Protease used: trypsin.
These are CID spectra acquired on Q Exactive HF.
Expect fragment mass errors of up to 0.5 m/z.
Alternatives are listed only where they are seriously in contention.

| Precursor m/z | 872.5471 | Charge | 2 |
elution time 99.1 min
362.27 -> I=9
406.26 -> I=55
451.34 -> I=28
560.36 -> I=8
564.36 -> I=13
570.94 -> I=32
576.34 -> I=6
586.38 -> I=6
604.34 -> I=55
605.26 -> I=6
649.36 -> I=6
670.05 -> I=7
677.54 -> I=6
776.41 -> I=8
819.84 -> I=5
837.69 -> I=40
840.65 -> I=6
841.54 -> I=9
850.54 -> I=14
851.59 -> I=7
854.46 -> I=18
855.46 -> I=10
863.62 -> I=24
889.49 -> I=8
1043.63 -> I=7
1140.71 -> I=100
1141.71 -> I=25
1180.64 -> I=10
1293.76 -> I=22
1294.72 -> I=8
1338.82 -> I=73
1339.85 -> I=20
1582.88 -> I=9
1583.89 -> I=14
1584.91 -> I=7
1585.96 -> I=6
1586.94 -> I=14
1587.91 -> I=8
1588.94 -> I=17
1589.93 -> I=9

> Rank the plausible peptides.
1. (+304.21)-TPTPPAPTLLK(+304.21), high

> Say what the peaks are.
406.26 -> b(1) | 451.34 -> y(1) | 564.36 -> y(2) | 570.94 -> y(8)++ | 576.34 -> a(3) | 586.38 -> b(3)-H2O | 604.34 -> b(3) | 605.26 -> b(3) 13C | 670.05 -> y(10)++ | 677.54 -> y(3) | 841.54 -> a(6) | 863.62 -> p-H2O++ | 1043.63 -> y(7) | 1140.71 -> y(8) | 1141.71 -> y(8) 13C | 1180.64 -> b(9) | 1293.76 -> b(10) | 1294.72 -> b(10) 13C | 1338.82 -> y(10) | 1339.85 -> y(10) 13C

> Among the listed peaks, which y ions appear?
y1, y2, y3, y7, y8 and y10.

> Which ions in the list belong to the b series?
b1, b3, b9 and b10.